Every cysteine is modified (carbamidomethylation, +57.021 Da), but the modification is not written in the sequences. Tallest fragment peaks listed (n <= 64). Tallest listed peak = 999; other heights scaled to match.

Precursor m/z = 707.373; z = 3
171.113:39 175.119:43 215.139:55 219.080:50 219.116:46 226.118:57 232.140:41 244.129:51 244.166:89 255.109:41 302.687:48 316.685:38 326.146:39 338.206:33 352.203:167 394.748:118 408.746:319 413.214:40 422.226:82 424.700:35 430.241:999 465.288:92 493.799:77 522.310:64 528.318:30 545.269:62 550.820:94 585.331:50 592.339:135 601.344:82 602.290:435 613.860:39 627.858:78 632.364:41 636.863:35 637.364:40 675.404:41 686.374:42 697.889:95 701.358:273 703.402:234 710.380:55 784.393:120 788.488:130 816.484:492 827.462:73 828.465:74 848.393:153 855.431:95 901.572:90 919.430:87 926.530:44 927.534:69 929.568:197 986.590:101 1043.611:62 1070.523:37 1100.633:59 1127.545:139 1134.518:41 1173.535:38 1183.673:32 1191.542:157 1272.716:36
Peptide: AGHRPIALIGGGTAM[Oxidation]VGDPTGR 0.99
PTMs: oxidation on M15
Molecular formula: C89H150N30O28S
Intensity explained: 85%
Backbone bonds with an ion: 16 of 21
Species: Acetivibrio thermocellus
Neutral mass: 2119.097 Da
Stretches of unproven order: A1-R4, P5-I6, P19-T20
Peak identities:
  430.24 y4
  816.48 b8
  602.29 y6
  408.75 b8++
  701.36 y7
  703.40 b7
  929.57 b9
  352.20 b7++
  1191.54 y13
  848.39 y8
  1127.55 y13-CH4SO
  592.34 b13-H2O++
  788.49 a8
  784.39 y8-CH4SO
  986.59 b10
  855.43 y9-CH4SO
  550.82 b12++
  465.29 b9++
  901.57 a9
  919.43 y9
  601.34 b13++
  422.23 b4
  627.86 b14-H2O++
  493.80 b10++
  522.31 b11++
  545.27 y5
  1043.61 b11
  1100.63 b12
  710.38 b15++
  219.08 int(AM[Oxidation])
  175.12 y1
  686.37 b7-NH3
  232.14 y2
  675.40 a7
  632.36 b6
  1134.52 y12
  637.36 b14++ isotope
  413.21 y4-NH3
  171.11 int(IG)
  316.69 b6++
  1173.54 y13-H2O
  1070.52 y12-CH4SO
  1272.72 b14
  636.86 b14++
  424.70 y8++
  1183.67 b13-H2O

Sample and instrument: Recorded for this sample: organism: SEM1b microbial consortium (Ruminiclostridium thermocellum, Coprothermobacter proteolyticus, Methanothermobacter thermautotrophicus and others); material: cells from culture; medium: spruce cellulose medium; time: 23 h. Enzymatic digestion was performed using trypsin. For these measurements the instrument was Q Exactive and fragmentation was done by HCD.